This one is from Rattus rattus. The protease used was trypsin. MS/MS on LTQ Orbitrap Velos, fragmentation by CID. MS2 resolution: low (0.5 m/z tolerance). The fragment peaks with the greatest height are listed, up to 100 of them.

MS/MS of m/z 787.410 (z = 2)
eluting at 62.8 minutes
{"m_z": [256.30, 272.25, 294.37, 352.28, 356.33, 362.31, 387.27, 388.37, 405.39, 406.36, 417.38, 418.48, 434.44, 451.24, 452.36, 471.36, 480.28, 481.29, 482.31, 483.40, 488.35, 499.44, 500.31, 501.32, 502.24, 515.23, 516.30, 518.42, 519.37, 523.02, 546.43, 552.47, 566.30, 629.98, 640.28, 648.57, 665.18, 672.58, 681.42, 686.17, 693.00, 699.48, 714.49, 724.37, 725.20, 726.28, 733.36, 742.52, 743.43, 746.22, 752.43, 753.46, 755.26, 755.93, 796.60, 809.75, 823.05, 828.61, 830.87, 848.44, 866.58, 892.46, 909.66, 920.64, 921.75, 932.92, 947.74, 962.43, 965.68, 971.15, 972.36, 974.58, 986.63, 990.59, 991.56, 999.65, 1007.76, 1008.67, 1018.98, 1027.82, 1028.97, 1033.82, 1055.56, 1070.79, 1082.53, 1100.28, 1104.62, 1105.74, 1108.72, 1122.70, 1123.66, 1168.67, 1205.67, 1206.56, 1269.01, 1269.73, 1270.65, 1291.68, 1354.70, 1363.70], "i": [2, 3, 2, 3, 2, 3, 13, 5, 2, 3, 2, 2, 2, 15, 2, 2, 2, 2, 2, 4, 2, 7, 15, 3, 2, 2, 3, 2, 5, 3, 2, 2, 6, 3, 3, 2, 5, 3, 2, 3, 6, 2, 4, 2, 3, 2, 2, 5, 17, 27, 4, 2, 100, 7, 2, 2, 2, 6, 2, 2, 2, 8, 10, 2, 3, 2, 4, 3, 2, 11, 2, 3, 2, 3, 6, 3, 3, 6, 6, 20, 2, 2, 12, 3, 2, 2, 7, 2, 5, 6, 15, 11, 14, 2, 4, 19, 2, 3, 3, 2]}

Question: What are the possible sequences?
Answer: (itraq8)-TIYNLVDM(ox)ER
Reliability: 99%

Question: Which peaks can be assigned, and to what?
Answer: 451.24: y3, 566.30: y4, 892.46: y7, 1055.56: y8, 1168.67: y9, 406.36: b1, 519.37: b2, 796.60: b4, 909.66: b5, 1008.67: b6, 1123.66: b7, 990.59: b6-H2O, 991.56: b6-NH3, 452.36: y3 isotope

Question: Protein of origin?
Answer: Integrator complex subunit 13 (Ints13, A0A8I5ZWB2, Rattus norvegicus), residues 497 to 506.

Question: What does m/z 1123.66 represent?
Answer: m/z 1123.66: b7, the first 7 residues (TIYNLVD), charge 1+.

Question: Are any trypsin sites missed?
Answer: It has none.